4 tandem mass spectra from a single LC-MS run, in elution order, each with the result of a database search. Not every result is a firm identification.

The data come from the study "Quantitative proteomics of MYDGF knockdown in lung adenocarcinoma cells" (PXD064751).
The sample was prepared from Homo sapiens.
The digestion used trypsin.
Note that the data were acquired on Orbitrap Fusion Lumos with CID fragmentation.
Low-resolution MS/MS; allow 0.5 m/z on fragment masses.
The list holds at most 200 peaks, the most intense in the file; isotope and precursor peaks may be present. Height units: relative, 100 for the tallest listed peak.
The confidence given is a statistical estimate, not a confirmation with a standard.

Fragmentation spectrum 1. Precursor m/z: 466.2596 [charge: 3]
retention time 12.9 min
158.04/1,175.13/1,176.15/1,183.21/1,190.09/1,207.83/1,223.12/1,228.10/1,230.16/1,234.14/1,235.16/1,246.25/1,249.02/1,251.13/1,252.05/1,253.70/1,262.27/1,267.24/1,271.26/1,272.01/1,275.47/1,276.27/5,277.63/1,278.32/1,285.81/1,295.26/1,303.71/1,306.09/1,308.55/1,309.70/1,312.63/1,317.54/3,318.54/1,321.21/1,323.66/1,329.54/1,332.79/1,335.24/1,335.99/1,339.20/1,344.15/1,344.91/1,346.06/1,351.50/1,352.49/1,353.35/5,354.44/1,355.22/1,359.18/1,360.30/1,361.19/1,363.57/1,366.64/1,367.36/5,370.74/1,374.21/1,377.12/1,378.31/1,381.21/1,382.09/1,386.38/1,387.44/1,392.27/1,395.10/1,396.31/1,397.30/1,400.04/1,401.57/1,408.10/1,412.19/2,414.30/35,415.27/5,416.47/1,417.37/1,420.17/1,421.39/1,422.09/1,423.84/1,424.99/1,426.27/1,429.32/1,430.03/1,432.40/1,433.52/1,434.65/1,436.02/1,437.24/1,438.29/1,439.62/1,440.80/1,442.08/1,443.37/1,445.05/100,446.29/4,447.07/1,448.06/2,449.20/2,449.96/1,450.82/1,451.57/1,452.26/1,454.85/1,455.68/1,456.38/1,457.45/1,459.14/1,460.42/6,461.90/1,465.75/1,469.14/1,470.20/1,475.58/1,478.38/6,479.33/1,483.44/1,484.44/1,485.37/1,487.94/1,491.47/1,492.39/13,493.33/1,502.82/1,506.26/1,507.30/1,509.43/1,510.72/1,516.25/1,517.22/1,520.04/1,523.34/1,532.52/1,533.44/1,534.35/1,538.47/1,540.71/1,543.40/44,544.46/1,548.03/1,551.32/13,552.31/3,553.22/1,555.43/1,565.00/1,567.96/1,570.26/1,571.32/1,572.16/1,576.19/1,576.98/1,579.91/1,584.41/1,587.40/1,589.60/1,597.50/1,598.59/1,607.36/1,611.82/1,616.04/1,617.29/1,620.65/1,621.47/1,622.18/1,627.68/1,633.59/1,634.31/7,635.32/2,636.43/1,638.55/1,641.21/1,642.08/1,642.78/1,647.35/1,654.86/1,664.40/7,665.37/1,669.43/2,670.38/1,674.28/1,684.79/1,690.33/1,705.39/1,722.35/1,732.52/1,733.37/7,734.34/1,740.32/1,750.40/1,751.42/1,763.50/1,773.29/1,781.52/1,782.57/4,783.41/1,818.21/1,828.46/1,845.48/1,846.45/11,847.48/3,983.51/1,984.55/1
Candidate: [+229.1629]-Q[+0.9840]M[+15.9949]QVLHPAAR [70%]; [+229.1629]-QM[+15.9949]Q[+0.9840]VLHPAAR [30%]
The fragments leave the site open.
Source protein: T-complex protein 1 subunit delta (CCT4, P50991)
Location: 80-89
Protein's organism: Homo sapiens
Labelled peaks, assuming the first:
ion	m/z
y4	414.30
y5	551.32
y5^2+	276.27
y6	664.40
b3	634.31
b4	733.37
b5	846.45
b6^2+	492.39
a2	478.38
parent-18^3+	460.42
y4 iso1	415.27
y5 iso1	552.31
b3 iso1	635.32
y6 iso1	665.37
b4 iso1	734.34
b5 iso1	847.48

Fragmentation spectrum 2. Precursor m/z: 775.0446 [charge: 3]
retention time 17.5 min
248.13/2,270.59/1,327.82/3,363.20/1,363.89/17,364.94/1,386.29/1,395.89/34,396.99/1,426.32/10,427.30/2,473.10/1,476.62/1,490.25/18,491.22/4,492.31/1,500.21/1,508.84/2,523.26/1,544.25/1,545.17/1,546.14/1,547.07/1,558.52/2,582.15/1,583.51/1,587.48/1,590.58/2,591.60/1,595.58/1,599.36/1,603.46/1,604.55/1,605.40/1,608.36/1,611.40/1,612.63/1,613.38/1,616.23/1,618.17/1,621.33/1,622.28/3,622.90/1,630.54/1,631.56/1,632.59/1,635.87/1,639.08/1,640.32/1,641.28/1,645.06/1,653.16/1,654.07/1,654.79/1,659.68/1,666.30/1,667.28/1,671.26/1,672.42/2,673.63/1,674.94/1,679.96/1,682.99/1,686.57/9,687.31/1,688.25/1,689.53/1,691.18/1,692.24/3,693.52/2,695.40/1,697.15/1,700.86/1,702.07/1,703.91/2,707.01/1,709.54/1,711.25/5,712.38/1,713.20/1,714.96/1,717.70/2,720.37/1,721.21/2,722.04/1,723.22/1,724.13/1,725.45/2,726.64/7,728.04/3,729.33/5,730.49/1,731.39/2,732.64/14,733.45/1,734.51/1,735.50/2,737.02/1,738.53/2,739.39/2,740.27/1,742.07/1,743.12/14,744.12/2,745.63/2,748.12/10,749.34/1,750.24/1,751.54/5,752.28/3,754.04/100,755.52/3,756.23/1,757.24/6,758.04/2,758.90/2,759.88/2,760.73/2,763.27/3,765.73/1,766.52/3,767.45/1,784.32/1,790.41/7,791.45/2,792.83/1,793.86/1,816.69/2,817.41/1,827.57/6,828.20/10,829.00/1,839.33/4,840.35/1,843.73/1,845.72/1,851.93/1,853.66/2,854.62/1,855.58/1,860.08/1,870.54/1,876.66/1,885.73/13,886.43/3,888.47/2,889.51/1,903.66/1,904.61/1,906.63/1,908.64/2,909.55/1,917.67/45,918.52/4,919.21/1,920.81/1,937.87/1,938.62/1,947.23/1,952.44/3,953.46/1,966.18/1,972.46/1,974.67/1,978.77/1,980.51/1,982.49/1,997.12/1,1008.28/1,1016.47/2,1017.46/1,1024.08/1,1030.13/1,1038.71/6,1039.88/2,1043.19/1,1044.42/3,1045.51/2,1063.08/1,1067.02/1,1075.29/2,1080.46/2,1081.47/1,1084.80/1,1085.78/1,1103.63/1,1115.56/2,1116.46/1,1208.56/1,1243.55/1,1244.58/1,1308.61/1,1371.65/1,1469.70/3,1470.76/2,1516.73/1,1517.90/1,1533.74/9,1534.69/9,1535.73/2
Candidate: [+229.1629]-RAM[+15.9949]ADPEVQQIMSDPAM[+31.9898]R [70%]; [+229.1629]-RAM[+15.9949]ADPEVQQIM[+31.9898]SDPAMR [15%]
The fragments leave the site open.
Source protein: Stress-induced-phosphoprotein 1 (STIP1, P31948)
Location: 488-505
Protein's organism: Homo sapiens
Labelled peaks, assuming the first:
ion	m/z
y7	839.33
y8	952.44
y13	1533.74
b5	790.41
b5^2+	395.89
b7	1016.47
b7^2+	508.84
b8^2+	558.52
b9^2+	622.28
b10^2+	686.57
b11^2+	743.12
b5 iso1	791.45
y7 iso1	840.35
y8 iso1	953.46
b7 iso1	1017.46
y13 iso1	1534.69

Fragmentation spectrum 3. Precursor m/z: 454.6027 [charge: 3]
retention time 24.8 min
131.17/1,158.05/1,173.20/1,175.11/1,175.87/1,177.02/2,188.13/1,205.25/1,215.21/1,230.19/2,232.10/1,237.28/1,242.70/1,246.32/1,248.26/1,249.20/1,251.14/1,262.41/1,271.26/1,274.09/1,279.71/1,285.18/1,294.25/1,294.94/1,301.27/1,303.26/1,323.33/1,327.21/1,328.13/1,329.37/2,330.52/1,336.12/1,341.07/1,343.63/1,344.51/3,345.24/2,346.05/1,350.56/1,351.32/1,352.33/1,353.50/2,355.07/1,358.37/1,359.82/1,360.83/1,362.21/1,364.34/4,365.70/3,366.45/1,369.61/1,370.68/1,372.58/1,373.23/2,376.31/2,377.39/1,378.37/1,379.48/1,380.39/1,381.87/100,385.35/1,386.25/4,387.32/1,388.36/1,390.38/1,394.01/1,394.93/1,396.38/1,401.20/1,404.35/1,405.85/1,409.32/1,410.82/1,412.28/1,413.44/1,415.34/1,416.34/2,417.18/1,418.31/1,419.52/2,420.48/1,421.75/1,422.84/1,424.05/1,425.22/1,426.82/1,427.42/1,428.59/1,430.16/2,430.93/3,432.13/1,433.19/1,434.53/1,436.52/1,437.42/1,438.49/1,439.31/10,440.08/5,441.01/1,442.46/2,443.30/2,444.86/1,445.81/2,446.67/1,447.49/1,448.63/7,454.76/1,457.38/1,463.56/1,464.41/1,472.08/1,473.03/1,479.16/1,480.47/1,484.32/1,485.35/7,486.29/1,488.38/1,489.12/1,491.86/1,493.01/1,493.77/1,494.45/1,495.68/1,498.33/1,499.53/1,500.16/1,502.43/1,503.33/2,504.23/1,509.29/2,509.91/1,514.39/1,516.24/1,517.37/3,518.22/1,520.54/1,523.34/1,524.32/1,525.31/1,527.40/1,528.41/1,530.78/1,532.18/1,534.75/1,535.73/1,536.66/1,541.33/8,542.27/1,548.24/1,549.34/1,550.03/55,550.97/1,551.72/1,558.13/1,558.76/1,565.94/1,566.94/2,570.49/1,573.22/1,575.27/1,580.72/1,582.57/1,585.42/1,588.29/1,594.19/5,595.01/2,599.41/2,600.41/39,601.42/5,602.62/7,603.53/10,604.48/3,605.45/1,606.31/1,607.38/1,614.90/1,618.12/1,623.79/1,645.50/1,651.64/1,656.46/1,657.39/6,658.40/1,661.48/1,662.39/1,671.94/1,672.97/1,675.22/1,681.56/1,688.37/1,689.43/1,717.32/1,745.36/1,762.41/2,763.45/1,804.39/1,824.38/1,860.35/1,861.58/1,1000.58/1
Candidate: [+229.1629]-VGVN[+0.9840]GFGRIGR [99%]
PTMs: a TMT 6/10/11-plex tag on the N-terminus and deamidation on N4
Theoretical neutral mass: 1360.7778 Da
Precursor error: +6.2 ppm
Source protein: Glyceraldehyde-3-phosphate dehydrogenase (GAPDH, P04406)
Location: 6-16
Protein's organism: Homo sapiens
Labelled peaks:
ion	m/z
y3	345.24
y7^2+	381.87
y8^2+	439.31
y10^2+	517.37
b2	386.25
b3	485.35
b4	600.41
b5	657.39
y5-17	541.33
parent-18^3+	448.63
b2 iso1	387.32
b3 iso1	486.29
y5-17 iso1	542.27
b4 iso1	601.42
b5 iso1	658.40

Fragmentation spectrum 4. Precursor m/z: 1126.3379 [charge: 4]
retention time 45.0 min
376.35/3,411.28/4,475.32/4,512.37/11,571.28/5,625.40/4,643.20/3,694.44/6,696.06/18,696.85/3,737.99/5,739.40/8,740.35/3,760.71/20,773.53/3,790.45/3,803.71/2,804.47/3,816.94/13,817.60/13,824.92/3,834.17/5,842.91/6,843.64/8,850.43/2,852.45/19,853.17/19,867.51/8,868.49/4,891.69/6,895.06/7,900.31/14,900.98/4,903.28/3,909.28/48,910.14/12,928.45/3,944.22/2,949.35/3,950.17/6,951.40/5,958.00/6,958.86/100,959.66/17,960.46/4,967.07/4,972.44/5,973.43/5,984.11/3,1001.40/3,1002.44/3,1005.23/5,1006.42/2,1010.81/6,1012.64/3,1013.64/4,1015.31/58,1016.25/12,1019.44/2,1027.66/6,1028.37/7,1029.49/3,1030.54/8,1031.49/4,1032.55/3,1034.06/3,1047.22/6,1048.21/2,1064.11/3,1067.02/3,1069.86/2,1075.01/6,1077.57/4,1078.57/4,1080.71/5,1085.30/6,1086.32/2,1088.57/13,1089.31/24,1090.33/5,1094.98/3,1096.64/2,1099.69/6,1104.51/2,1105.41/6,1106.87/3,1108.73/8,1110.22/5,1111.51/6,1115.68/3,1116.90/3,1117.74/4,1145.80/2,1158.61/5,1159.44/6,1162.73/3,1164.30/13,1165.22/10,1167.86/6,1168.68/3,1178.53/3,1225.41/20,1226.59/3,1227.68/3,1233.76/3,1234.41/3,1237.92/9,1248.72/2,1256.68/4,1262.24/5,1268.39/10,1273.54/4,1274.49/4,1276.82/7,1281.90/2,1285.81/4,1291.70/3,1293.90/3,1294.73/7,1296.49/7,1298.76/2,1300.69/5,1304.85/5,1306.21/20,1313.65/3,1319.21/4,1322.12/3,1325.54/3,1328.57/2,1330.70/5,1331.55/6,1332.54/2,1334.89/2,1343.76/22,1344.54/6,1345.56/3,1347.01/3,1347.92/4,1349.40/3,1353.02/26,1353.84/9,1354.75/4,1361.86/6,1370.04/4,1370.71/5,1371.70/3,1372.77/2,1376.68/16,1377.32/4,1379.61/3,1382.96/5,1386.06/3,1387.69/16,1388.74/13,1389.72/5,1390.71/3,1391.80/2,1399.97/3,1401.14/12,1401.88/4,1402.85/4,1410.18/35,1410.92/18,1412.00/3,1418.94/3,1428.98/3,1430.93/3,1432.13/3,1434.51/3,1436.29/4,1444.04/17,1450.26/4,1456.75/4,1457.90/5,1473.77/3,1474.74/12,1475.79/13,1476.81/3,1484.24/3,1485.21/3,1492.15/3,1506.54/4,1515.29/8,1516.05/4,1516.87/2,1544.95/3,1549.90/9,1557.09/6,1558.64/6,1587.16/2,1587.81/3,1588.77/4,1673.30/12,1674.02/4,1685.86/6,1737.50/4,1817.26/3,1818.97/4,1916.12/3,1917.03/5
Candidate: [+229.1629]-QVFAENK[+229.1629]DEIALVLFGTDGTD[-18.0106]NPLSGGDQYQNITVHR [45%]; [+229.1629]-QVFAENK[+229.1629]DEIALVLFGTDGT[-18.0106]DNPLSGGDQYQNITVHR [35%]; [+229.1629]-QVFAENK[+229.1629]DEIALVLFGTD[-18.0106]GTDNPLSGGDQYQNITVHR [5%]
The fragments leave the site open.
Source protein: X-ray repair cross-complementing protein 5 (XRCC5, P13010)
Location: 45-81
Protein's organism: Homo sapiens
Labelled peaks, assuming the first:
ion	m/z
y3	411.28
y4	512.37
y5	625.40
y6	739.40
y7	867.51
y8	1030.54
y9	1158.61
y10	1273.54
y11	1330.70
y12	1387.69
y13	1474.74
y14	1587.81
y22^2+	1164.30
y23^2+	1237.92
b5	804.47
b8^2+	696.06
b9^2+	760.71
b10^2+	816.94
b11^2+	852.45
b12^2+	909.28
b13	1916.12
b13^2+	958.86
b14^2+	1015.31
b15^2+	1088.57
b18^2+	1225.41
b21^2+	1353.02
b22^2+	1410.18
b28^2+	1673.30
y25^2+ or b21-18^2+	1343.76
b22-18^2+ or b22-17^2+	1401.14
y6 iso1	740.35
y7 iso1	868.49
y8 iso1	1031.49
y12 iso1	1388.74
y13 iso1	1475.79
b13 iso1	1917.03